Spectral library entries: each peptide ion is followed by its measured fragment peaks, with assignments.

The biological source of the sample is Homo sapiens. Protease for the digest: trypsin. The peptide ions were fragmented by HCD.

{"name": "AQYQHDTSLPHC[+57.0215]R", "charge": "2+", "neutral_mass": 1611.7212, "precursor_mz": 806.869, "mz": [110.072, 136.076, 175.119, 178.054, 183.077, 193.004, 200.104, 234.145, 253.094, 292.129, 317.095, 335.151, 363.166, 380.192, 405.806, 407.664, 448.513, 454.611, 460.242, 493.245, 531.254, 539.933, 552.240, 563.290, 569.263, 628.294, 648.390, 678.331, 682.349, 743.314, 762.363, 769.384, 770.376, 798.360, 870.427, 985.453, 1026.454, 1044.481, 1122.518, 1250.574], "intensity": [239, 78, 216, 325, 127, 42, 790, 119, 102, 57, 53, 104, 101, 81, 64, 64, 65, 50, 267, 75, 57, 57, 80, 61, 999, 86, 61, 82, 77, 64, 90, 214, 113, 89, 355, 562, 66, 209, 585, 114], "annotation": ["imm(H)", "imm(Y)", "y1", "", "b2-NH3", "", "b2", "", "int(HD)", "int(QY)", "", "y2", "b3", "", "", "", "", "", "", "", "", "", "y4-NH3", "", "y4", "", "", "", "y5", "b6", "", "y6", "", "p-NH3²⁺", "y7", "y8", "", "b9", "y9", "y10"]}
How sure: 0.99

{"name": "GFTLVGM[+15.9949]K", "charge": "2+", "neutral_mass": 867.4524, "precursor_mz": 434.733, "mz": [120.081, 129.102, 130.086, 136.075, 147.112, 169.133, 177.102, 187.144, 197.128, 205.065, 205.097, 215.138, 261.122, 287.170, 288.133, 291.682, 294.147, 306.144, 323.682, 351.127, 351.168, 353.216, 373.222, 386.239, 393.727, 397.217, 401.217, 417.215, 425.727, 450.236, 452.236, 488.315, 499.323, 563.320, 575.346, 600.369, 664.369, 674.350, 731.375, 739.416], "intensity": [579, 148, 17, 120, 112, 64, 999, 181, 105, 16, 255, 91, 16, 104, 171, 17, 48, 171, 69, 18, 309, 17, 181, 243, 69, 84, 74, 42, 126, 564, 18, 45, 169, 220, 49, 370, 282, 42, 16, 17], "annotation": ["imm(F)", "y1-H2O", "y1-NH3", "", "y1", "", "a2", "int(TL-CO)", "int(TL-H2O)", "int(GM[+15.9949])", "b2", "int(TL)", "", "y3-CH4SO", "b3-H2O", "", "y2", "b3", "y6-H2O²⁺", "", "y3", "", "", "y4-CH4SO", "", "y7-H2O²⁺", "b4-H2O", "int(LVGM[+15.9949])", "p-H2O²⁺", "y4", "", "", "y5-CH4SO", "y5", "", "y6-CH4SO", "y6", "", "", ""]}
How sure: 0.99

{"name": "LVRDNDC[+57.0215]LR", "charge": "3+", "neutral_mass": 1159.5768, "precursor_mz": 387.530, "mz": [110.072, 112.087, 115.087, 116.017, 129.103, 133.043, 136.076, 147.113, 158.093, 175.119, 185.165, 213.160, 239.151, 246.127, 271.177, 288.203, 360.182, 371.201, 406.194, 431.207, 448.235, 466.210, 474.720, 484.182, 484.289, 501.206, 515.742, 524.254, 561.246, 563.260, 583.247, 598.335, 600.274, 659.379, 674.330, 677.303, 713.359, 760.305, 775.302, 792.332], "intensity": [84, 105, 111, 87, 141, 157, 82, 97, 190, 837, 639, 111, 176, 99, 100, 565, 581, 112, 85, 131, 999, 90, 244, 87, 139, 279, 157, 557, 242, 266, 84, 155, 499, 113, 129, 228, 191, 114, 93, 267], "annotation": ["", "imm(R-NH3)", "", "", "", "imm(C(cam))", "", "", "y1-NH3", "y1", "a2", "b2", "", "", "y2-NH3", "y2", "", "", "", "y3-NH3", "y3", "y7-NH3²⁺", "y7²⁺", "", "b4", "int(RDND)", "y8-NH3²⁺", "y8²⁺", "", "y4", "", "b5", "", "", "", "y5", "b6", "", "y6-NH3", "y6"]}
How sure: 0.90